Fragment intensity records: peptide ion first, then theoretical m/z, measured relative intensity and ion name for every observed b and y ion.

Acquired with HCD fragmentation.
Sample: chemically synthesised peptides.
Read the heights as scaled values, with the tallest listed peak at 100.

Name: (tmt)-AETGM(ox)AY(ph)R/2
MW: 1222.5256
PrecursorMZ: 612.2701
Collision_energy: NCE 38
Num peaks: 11
175.119 100 y1
301.207 56 b1
418.149 13 y2
430.250 59 b2
489.186 35 y3
531.298 88 b3
588.319 45 b4
735.354 21 b5
794.290 8 y6
806.392 24 b6
1049.421 12 b7

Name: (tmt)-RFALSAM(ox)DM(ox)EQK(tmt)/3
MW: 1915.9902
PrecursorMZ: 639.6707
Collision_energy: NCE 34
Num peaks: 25
193.639 6 b1++
252.671 6 y2++
267.173 3 b2++
302.692 6 b3++
317.192 1 y3++
359.234 10 b4++
376.276 88 y1
386.271 6 b1
390.710 7 y4++
402.750 21 b5++
438.269 34 b6++
448.223 3 y5++
504.334 76 y2
511.786 26 b7++
521.741 3 y6++
569.300 100 b8++
633.377 47 y3
642.818 9 b9++
771.368 1 b11++
780.412 13 y4
804.493 4 b5
875.530 7 b6
895.439 4 y5
1022.565 1 b7
1137.592 3 b8

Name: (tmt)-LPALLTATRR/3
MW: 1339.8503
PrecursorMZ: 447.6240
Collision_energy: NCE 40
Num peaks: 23
166.114 1 y2++
175.119 58 y1
216.638 1 y3++
252.156 3 y4++
302.680 7 y5++
331.220 2 y2
343.254 84 b1
359.222 5 y6++
415.764 4 y7++
432.268 4 y3
440.307 14 b2
451.283 3 y8++
499.809 29 y9++
503.305 7 y4
511.344 100 b3
583.877 2 b9++
604.353 14 y5
624.428 41 b4
717.437 6 y6
737.512 4 b5
830.521 2 y7
901.558 2 y8
998.611 2 y9

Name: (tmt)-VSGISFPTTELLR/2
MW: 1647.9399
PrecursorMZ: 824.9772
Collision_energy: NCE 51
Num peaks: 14
175.119 100 y1
288.203 11 y2
329.239 54 b1
401.287 17 y3
416.271 40 b2
473.292 86 b3
530.330 5 y4
586.376 55 b4
631.377 4 y5
673.408 69 b5
820.477 16 b6
829.478 6 y7
976.546 2 y8
1063.578 1 y9

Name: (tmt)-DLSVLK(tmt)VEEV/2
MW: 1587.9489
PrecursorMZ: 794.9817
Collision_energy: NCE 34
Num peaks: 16
118.086 1 y1
247.129 1 y2
345.197 94 b1
458.281 32 b2
545.313 53 b3
557.865 100 b6++
607.400 49 b7++
644.382 48 b4
671.921 81 b8++
736.442 65 b9++
757.466 41 b5
832.498 24 y5
945.582 22 y6
1044.650 8 y7
1131.682 15 y8
1244.766 13 y9

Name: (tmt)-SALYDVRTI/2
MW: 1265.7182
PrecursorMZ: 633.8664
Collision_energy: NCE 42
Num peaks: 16
132.102 3 y1
233.150 14 y2
317.202 21 b1
388.239 34 b2
389.251 9 y3
488.319 100 y4
501.323 38 b3
517.795 5 b7++
568.319 2 b8++
603.346 2 y5
664.387 12 b4
766.409 2 y6
779.414 59 b5
878.482 4 b6
879.493 3 y7
950.531 3 y8

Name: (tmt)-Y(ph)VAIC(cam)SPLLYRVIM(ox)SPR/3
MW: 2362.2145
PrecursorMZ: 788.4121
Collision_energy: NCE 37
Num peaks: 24
175.119 39 y1
272.172 52 y2
359.204 28 y3
473.200 55 b1
506.239 5 y4
519.282 4 y8++
572.268 39 b2
619.323 6 y5
643.305 91 b3
680.892 8 y11++
718.392 13 y6
724.408 9 y12++
756.389 100 b4
804.423 10 y13++
823.422 28 b11++
860.966 8 y14++
872.957 11 b12++
896.484 7 y15++
929.499 20 b13++
946.018 6 y16++
1003.452 25 b6
1095.059 7 b16++
1213.589 9 b8
1326.673 5 b9

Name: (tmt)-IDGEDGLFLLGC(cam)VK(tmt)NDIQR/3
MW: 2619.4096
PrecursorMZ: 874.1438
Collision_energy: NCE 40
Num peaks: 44
175.119 55 y1
303.178 12 y2
343.254 30 b1
416.262 92 y3
458.281 71 b2
501.798 3 y6++
515.303 11 b3
531.289 10 y4
551.333 3 y7++
631.348 5 y8++
644.345 22 b4
645.331 19 y5
659.859 13 y9++
716.401 13 y10++
759.372 66 b5
772.943 7 y11++
816.394 95 b6
846.477 14 y12++
903.019 2 y13++
929.478 100 b7
931.530 21 y14++
988.550 3 b14++
989.043 6 y15++
1002.589 13 y6
1045.571 2 b15++
1053.564 1 y16++
1076.546 59 b8
1082.075 9 y17++
1101.658 10 y7
1103.085 12 b16++
1139.589 4 y18++
1159.627 2 b17++
1189.630 21 b9
1223.656 7 b18++
1261.688 10 y8
1302.714 15 b10
1318.710 45 y9
1359.736 3 b11
1431.794 26 y10
1519.766 3 b12
1544.878 12 y11
1691.946 7 y12
1805.031 1 y13
1862.052 1 y14